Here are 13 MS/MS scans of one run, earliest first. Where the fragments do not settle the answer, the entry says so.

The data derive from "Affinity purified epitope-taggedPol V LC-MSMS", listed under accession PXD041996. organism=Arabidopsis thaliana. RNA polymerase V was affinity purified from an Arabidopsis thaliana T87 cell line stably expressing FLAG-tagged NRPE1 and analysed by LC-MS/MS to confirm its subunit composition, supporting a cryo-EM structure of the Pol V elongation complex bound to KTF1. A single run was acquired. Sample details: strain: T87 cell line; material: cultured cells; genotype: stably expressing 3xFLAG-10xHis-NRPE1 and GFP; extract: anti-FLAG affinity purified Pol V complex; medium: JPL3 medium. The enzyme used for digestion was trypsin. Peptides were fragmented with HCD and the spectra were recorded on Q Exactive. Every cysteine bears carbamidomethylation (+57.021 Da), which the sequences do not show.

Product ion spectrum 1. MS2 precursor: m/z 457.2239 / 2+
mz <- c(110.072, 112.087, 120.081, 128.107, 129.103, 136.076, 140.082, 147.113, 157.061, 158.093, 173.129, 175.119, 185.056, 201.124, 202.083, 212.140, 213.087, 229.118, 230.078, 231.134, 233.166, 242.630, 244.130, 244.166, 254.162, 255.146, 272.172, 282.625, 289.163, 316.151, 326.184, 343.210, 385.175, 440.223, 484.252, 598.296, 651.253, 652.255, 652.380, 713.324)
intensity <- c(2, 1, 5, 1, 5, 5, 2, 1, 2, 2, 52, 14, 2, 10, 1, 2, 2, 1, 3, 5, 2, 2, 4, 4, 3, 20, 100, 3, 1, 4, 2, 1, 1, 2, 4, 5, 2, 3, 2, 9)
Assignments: 175.119 is y1 +R | 272.172 is y2 +P | 484.252 is y4 +PD | 242.630 is y4²⁺ | 598.296 is y5 +N | 713.324 is y6 +D | 201.124 is b2 +SL | 316.151 is b3 +D | 158.093 is y1-NH3 | 254.162 is y2-H2O | 255.146 is y2-NH3 | 173.129 is a2 | 202.083 is internal DN-CO | 213.087 is internal PD | 229.118 is internal LD | 230.078 is internal DN | 112.087 is R-NH3 immonium
Assignment: SLDNPDPR
ID confidence: 0.98
Other contenders: none in contention

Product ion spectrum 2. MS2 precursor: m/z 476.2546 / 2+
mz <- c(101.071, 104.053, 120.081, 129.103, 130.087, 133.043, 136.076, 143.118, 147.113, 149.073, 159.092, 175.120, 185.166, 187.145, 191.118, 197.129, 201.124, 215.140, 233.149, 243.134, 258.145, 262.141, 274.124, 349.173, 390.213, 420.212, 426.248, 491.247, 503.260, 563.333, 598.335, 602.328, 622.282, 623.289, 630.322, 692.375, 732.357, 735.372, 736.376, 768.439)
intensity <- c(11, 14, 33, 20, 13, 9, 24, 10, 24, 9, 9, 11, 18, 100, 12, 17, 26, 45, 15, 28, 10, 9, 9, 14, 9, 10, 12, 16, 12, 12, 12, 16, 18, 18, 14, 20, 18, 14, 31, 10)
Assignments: 147.113 is y1 +K | 262.141 is y2 +D | 349.173 is y3 +S | 420.212 is y4 +A | 491.247 is y5 +A | 622.282 is y6 +M | 735.372 is y7 +L | 215.140 is b2 +TL | 129.103 is y1-H2O | 130.087 is y1-NH3 | 197.129 is b2-H2O | 187.145 is a2 | 274.124 is internal MAA | 104.053 is M immonium | 623.289 is y6 iso1 | 736.376 is y7 iso1
Assignment: TLLMAASDK via the M+2 peak
ID confidence: 0.90
Other contenders: none in contention

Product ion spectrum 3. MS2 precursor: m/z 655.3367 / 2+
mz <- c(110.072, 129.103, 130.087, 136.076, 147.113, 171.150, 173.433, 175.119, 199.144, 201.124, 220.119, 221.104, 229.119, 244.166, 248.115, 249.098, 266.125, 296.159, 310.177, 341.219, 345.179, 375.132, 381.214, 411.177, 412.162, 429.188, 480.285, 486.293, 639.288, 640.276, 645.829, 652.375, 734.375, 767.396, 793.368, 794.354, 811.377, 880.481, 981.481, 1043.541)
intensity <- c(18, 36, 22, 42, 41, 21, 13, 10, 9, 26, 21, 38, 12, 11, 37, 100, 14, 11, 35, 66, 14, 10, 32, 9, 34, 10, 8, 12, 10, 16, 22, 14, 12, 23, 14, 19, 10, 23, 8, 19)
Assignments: 147.113 is y1 +K | 310.177 is y2 +Y | 381.214 is y3 +A | 480.285 is y4 +V | 652.375 is y6 +AT | 767.396 is y7 +D | 880.481 is y8 +L | 1043.541 is y9 +Y | 266.125 is b2 +QH | 429.188 is b3 +Y | 129.103 is y1-H2O | 130.087 is y1-NH3 | 248.115 is b2-H2O | 249.098 is b2-NH3 | 411.177 is b3-H2O | 412.162 is b3-NH3 | 639.288 is b5-H2O | 640.276 is b5-NH3 | 811.377 is b7-H2O | 981.481 is b9-H2O | 645.829 is precursor-H2O²⁺ | 201.124 is internal TV | 229.119 is internal LD | 110.072 is H immonium | 136.076 is Y immonium
Assignment: QHYLDATVAYK via the M+1 peak
ID confidence: 0.99
Other contenders: none in contention

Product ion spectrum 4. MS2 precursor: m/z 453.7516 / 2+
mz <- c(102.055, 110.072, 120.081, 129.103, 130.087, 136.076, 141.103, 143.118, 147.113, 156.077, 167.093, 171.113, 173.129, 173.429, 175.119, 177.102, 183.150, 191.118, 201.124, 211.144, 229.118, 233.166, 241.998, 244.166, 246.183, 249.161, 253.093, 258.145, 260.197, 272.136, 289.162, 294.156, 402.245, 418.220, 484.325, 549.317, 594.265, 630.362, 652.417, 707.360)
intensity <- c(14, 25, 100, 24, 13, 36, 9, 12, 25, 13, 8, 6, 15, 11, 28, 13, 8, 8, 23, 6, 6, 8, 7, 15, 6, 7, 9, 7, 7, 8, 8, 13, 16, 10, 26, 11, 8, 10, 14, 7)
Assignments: no ion series assigned
Assignment: no reliable match

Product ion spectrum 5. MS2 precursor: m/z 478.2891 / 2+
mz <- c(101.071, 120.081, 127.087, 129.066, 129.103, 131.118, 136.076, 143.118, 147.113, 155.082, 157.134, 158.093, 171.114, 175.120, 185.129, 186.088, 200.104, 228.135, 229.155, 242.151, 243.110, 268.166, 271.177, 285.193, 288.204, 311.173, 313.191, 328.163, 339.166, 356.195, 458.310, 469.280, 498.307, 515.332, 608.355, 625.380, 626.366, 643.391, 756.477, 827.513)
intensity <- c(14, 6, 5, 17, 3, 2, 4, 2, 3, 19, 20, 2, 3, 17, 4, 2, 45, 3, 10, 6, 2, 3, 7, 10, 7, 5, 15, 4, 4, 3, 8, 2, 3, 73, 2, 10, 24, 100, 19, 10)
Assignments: 175.120 is y1 +R | 288.204 is y2 +L | 458.310 is y4 +GI | 515.332 is y5 +G | 643.391 is y6 +Q | 756.477 is y7 +I | 827.513 is y8 +A | 129.066 is b2 +GA | 200.104 is b3 +A | 313.191 is b4 +I | 158.093 is y1-NH3 | 271.177 is y2-NH3 | 498.307 is y5-NH3 | 626.366 is y6-NH3 | 101.071 is a2 | 285.193 is a4 | 469.280 is precursor-H2O²⁺ | 143.118 is internal GI-CO | 157.134 is internal AI-CO | 171.114 is internal GI | 185.129 is internal AI | 186.088 is internal QG | 228.135 is internal GGI | 242.151 is internal IQ | 243.110 is internal QGG | 356.195 is internal IQGG
Assignment: GAAIQGGILR
ID confidence: 0.50
Other contenders: GAALQGGILR [0.50]

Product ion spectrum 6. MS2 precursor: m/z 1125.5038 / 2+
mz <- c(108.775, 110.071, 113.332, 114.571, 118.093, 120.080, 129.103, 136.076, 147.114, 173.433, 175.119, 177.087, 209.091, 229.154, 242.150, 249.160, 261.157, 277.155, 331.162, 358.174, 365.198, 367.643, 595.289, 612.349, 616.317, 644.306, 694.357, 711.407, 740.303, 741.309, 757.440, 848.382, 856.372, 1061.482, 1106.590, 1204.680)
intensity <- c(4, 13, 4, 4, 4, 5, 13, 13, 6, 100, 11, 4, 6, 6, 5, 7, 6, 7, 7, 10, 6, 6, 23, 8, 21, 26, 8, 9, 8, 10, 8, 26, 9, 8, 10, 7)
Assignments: 147.114 is y1 +K | 261.157 is y2 +N | 595.289 is y5 +GYN | 694.357 is y6 +V | 277.155 is b2 +YL | 644.306 is b5 +TEH | 129.103 is y1-H2O | 358.174 is y3-NH3 | 249.160 is a2 | 110.071 is H immonium | 136.076 is Y immonium
Assignment: YLTEHPDPNNENMVGYNNK via the M+1 peak
ID confidence: 0.90
Other contenders: none in contention

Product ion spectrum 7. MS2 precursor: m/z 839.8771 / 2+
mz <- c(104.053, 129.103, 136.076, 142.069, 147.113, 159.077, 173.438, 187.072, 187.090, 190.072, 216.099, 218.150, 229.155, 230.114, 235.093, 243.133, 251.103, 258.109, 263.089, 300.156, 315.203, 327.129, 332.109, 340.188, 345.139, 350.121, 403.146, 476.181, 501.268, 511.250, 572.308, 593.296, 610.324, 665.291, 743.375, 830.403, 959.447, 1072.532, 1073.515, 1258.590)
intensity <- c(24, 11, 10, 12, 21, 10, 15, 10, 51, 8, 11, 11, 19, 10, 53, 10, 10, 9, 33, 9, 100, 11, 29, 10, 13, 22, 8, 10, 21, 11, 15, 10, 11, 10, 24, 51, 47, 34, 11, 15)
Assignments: 147.113 is y1 +K | 218.150 is y2 +A | 315.203 is y3 +P | 501.268 is y5 +GE | 572.308 is y6 +A | 743.375 is y8 +GN | 830.403 is y9 +S | 959.447 is y10 +E | 1072.532 is y11 +L | 1258.590 is y13 +GE | 263.089 is b2 +MM | 350.121 is b3 +S | 129.103 is y1-H2O | 332.109 is b3-H2O | 403.146 is b4-H2O | 235.093 is a2 | 159.077 is internal SA | 187.072 is internal GE | 216.099 is internal SAG | 243.133 is internal EL | 258.109 is internal AGE | 300.156 is internal GEL | 345.139 is internal SAGE | 104.053 is M immonium
Assignment: MMSAGELESGNAGEPAK
ID confidence: 0.99
Other contenders: none in contention

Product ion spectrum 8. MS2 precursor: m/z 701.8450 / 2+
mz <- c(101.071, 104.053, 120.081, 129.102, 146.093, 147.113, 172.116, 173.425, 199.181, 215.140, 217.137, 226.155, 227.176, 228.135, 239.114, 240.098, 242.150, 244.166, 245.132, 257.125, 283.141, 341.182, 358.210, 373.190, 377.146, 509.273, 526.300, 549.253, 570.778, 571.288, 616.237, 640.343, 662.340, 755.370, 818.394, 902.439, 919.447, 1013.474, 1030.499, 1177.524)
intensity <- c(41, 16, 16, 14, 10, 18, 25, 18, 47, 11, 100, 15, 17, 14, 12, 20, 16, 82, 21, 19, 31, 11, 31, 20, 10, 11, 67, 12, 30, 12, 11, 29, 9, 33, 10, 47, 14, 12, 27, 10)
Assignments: 147.113 is y1 +K | 244.166 is y2 +P | 358.210 is y3 +N | 526.300 is y5 +PA | 640.343 is y6 +N | 755.370 is y7 +D | 902.439 is y8 +F | 1030.499 is y9 +Q | 245.132 is b2 +ML | 373.190 is b3 +Q | 129.102 is y1-H2O | 226.155 is y2-H2O | 341.182 is y3-NH3 | 509.273 is y5-NH3 | 1013.474 is y9-NH3 | 570.778 is y10-H2O²⁺ | 217.137 is a2 | 242.150 is internal LQ | 257.125 is internal QQ | 283.141 is internal NPA | 377.146 is internal FDN | 101.071 is Q immonium | 104.053 is M immonium | 120.081 is F immonium
Assignment: MLQQFDNPANPK
ID confidence: 0.99
Other contenders: none in contention

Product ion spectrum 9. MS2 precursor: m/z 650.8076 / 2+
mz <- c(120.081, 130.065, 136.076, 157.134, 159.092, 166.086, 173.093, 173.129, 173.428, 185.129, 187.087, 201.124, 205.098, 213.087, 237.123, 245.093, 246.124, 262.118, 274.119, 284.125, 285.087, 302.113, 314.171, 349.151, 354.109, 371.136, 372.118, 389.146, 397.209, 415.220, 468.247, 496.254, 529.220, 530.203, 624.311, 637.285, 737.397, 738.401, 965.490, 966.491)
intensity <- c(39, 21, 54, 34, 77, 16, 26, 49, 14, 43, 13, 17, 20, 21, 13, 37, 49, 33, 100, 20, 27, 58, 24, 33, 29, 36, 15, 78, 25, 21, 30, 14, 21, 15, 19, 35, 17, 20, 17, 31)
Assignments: no ion series assigned
Assignment: unassigned

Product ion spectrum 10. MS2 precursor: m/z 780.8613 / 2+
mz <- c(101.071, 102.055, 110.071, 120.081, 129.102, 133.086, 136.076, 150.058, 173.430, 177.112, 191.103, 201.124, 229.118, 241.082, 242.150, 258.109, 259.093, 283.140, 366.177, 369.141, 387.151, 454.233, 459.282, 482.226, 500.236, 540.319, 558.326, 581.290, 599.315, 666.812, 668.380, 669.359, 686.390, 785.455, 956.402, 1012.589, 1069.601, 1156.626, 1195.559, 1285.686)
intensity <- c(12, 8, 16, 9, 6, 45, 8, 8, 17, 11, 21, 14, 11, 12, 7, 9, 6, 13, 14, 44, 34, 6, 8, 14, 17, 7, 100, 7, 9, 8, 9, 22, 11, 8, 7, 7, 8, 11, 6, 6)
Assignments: no ion series assigned
Assignment: not identified

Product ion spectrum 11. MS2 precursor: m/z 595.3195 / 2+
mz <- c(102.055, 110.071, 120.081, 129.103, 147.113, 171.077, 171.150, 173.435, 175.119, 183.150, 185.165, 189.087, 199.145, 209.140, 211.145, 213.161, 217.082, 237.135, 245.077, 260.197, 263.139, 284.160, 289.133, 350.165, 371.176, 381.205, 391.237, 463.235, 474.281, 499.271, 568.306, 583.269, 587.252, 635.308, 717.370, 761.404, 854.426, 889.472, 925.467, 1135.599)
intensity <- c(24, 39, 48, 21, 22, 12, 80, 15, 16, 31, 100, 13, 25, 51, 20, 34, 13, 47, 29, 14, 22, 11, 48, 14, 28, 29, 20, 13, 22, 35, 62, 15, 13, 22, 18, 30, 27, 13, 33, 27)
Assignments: 263.139 is y2 +PF | 391.237 is y3 +K | 761.404 is y6 +PLC | 381.205 is y6²⁺ | 213.161 is b2 +VI | 185.165 is a2 | 371.176 is internal PLC | 499.271 is internal PLCK | 120.081 is F immonium
Assignment: VITDPLCKPF
ID confidence: 0.60
Other contenders: none of these [0.40]

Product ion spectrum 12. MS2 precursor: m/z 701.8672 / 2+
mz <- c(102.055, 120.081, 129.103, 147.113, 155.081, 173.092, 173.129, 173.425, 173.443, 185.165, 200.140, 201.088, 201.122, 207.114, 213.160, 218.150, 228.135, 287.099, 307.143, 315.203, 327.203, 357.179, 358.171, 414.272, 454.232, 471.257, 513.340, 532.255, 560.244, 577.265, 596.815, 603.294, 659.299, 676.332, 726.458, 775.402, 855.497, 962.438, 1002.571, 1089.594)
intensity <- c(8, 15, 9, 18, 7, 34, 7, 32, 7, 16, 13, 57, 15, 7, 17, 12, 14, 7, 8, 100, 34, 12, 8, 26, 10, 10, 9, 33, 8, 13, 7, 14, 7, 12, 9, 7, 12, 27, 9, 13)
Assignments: 147.113 is y1 +K | 307.143 is y2 +C | 532.255 is y4 +PQ | 603.294 is y5 +A | 962.438 is y8 +PFD | 213.160 is b2 +VL | 327.203 is b3 +N | 129.103 is y1-H2O | 185.165 is a2 | 120.081 is F immonium
Assignment: VLNLPFDAPQCK via the M+1 peak
ID confidence: 0.99
Other contenders: none in contention

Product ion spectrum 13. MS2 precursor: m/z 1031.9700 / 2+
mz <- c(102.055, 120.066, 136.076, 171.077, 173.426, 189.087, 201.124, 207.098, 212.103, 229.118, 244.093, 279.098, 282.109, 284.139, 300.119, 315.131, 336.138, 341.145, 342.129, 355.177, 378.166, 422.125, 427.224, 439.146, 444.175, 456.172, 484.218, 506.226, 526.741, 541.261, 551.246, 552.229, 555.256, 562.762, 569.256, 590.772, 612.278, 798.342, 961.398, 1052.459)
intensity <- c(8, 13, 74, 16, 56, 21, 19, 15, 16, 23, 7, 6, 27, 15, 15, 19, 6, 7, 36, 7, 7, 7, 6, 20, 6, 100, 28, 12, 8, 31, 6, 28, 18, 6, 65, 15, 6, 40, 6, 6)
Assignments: 120.066 is y1 +T | 207.098 is y2 +S | 336.138 is y3 +E | 212.103 is b2 +NP | 341.145 is b3 +E | 456.172 is b4 +D | 569.256 is b5 +I | 1052.459 is b9 | 102.055 is y1-H2O | 189.087 is y2-H2O | 439.146 is b4-NH3 | 551.246 is b5-H2O | 552.229 is b5-NH3 | 541.261 is a5 | 201.124 is internal DI-CO | 229.118 is internal DI | 244.093 is internal GAD | 279.098 is internal DY | 284.139 is internal PW | 315.131 is internal AGAD | 342.129 is internal PED | 355.177 is internal PWA | 378.166 is internal DYV | 484.218 is internal PWAE | 555.256 is internal PWAEA | 612.278 is internal PWAEAG | 136.076 is Y immonium
Assignment: NPEDIPWAEAGADYVVEST
ID confidence: 0.90
Other contenders: none in contention